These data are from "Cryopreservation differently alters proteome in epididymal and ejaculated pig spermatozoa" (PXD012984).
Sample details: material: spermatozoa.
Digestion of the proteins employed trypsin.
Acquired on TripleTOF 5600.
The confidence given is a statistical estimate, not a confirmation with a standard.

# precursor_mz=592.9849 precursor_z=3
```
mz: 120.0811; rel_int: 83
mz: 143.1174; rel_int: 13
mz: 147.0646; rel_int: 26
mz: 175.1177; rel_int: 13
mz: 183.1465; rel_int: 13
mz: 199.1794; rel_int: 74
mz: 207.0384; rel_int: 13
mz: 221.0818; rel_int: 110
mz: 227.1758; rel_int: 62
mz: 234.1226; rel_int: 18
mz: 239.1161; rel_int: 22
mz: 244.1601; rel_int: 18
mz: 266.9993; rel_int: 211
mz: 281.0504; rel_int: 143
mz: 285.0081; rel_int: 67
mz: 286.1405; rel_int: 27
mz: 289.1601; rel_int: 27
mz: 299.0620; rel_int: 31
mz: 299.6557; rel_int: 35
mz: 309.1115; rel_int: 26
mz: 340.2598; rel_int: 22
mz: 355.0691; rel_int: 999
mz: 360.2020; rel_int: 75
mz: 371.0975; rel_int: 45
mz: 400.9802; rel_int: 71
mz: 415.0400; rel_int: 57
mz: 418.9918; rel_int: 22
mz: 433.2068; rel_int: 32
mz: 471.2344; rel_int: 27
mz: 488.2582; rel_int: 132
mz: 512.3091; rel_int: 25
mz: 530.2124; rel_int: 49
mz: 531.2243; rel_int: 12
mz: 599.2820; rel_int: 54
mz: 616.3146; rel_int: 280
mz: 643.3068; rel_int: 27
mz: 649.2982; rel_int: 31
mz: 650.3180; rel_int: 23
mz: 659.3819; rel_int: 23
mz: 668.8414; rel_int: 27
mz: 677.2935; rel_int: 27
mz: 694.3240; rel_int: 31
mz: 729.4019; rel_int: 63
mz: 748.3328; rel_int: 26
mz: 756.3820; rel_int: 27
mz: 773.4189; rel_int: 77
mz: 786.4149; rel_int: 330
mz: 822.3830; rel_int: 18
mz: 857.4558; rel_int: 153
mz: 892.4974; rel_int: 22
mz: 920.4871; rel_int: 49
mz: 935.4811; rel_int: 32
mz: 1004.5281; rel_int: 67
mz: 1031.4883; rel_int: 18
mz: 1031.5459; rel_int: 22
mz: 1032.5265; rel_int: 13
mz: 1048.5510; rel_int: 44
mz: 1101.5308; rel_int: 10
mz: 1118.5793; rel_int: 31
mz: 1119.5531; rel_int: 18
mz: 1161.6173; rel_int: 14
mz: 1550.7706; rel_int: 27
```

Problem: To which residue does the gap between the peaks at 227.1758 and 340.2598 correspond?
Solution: Gap 113.0840: leucine or isoleucine (L/I), residue mass 113.0841.

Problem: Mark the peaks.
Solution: 175.12: y1 +R; 289.16: y2 +N; 360.20: y3 +A; 488.26: y4 +Q; 616.31: y5 +Q; 729.40: y6 +I; 786.41: y7 +G; 857.46: y8 +A; 1004.53: y9 +F; 1118.58: y10 +N; 1550.77: y14; 227.18: b2 +II; 340.26: b3 +L; 512.31: b5 +GD; 659.38: b6 +F; 773.42: b7 +N; 920.49: b8 +F; 1048.55: b10 +AG; 1161.62: b11 +I; 471.23: y4-17; 599.28: y5-17; 1101.53: y10-17; 756.38: b7-17; 199.18: a2; 892.50: a8; 286.14: int(LGD); 433.21: int(LGDF); 120.08: immonium F

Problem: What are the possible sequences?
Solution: IILGDFNFAGIQQANR (0.99)

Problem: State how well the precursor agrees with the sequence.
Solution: +0.6 ppm, based on a calculated m/z of 592.9846.